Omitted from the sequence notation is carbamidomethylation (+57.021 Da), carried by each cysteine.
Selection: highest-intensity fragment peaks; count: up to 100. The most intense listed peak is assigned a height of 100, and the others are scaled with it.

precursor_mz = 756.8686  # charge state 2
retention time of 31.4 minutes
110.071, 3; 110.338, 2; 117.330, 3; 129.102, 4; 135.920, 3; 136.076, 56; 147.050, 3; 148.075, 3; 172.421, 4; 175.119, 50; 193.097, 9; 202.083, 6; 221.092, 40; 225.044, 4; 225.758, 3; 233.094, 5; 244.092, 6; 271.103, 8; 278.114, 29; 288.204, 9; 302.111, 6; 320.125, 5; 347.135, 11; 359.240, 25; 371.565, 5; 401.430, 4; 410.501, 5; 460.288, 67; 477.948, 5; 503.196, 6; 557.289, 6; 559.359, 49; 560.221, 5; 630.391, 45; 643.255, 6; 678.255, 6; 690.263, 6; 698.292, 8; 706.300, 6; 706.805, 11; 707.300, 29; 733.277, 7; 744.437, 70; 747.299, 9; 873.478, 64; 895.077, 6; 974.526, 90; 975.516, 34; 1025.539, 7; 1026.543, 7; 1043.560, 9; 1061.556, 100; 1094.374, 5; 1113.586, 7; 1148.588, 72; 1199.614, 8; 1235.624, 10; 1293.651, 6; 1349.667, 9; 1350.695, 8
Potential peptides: {"YGGSSSTENAVTAIR": 0.99}
Modifications: none | Elemental formula: C62H101N19O25 | Calculated mass: 1511.7216 Da | Matched intensity: 76% | Source protein: C5a anaphylatoxin chemotactic receptor 2 (C5AR2, Q9P296) | Protein's organism: Homo sapiens | Measured neutral mass: 1511.723 Da | Order not shown by the fragments: none
Annotated peaks: 1061.56 y10, 974.53 y9, 1148.59 y11, 744.44 y7, 460.29 y4, 873.48 y8, 136.08 imm Y, 175.12 y1, 559.36 y5, 630.39 y6, 221.09 b2, 278.11 b3, 359.24 y3, 347.14 b4-H2O, 1235.62 y12, 288.20 y2, 1043.56 y10-H2O, 193.10 a2, 1349.67 y14, 202.08 int GGS, 244.09 int EN

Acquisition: The sample was obtained from Homo sapiens. Acquired with HCD fragmentation.